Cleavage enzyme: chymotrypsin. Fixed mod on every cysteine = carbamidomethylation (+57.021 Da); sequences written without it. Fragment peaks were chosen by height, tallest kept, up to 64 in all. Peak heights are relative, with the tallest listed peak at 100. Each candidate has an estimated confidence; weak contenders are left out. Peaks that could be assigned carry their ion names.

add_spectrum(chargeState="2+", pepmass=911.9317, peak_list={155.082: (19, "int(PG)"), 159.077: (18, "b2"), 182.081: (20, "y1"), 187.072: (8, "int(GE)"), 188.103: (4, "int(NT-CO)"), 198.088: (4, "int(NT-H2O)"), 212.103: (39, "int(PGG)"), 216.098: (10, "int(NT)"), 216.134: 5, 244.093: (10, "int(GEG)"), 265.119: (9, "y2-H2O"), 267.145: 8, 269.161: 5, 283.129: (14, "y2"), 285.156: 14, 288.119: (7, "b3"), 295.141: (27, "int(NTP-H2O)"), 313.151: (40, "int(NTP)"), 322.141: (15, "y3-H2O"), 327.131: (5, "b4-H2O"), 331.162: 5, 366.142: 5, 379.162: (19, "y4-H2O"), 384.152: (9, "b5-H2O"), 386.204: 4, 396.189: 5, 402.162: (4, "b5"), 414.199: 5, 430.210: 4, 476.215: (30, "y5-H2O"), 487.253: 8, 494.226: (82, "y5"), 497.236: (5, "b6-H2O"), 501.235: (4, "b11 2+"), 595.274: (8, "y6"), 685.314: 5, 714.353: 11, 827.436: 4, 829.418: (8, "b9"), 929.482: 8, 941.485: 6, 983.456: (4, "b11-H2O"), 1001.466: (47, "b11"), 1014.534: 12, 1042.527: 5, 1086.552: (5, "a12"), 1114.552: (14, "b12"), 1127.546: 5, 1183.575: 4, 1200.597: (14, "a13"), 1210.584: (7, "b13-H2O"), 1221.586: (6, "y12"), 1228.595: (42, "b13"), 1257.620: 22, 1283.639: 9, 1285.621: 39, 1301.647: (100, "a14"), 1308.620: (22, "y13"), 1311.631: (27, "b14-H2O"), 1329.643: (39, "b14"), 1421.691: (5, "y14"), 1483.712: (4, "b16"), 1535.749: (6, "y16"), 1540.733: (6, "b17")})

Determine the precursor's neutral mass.
It comes to 1821.849 Da, via (m/z − 1.00728) × 2.

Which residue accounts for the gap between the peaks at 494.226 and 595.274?
gap=101.048; residue=threonine (T); residue mass=101.048

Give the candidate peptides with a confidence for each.
1. TGEGGISARGDLNTPGGTY (99%)

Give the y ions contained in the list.
y1, y2, y5, y6, y12, y13, y14 and y16.

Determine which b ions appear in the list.
b2, b3, b5, b9, b11, b12, b13, b14, b16 and b17.

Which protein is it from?
Putative phospholipase B-like 3 (Y54F10AM.8, Q9BL07), residues 480 to 498.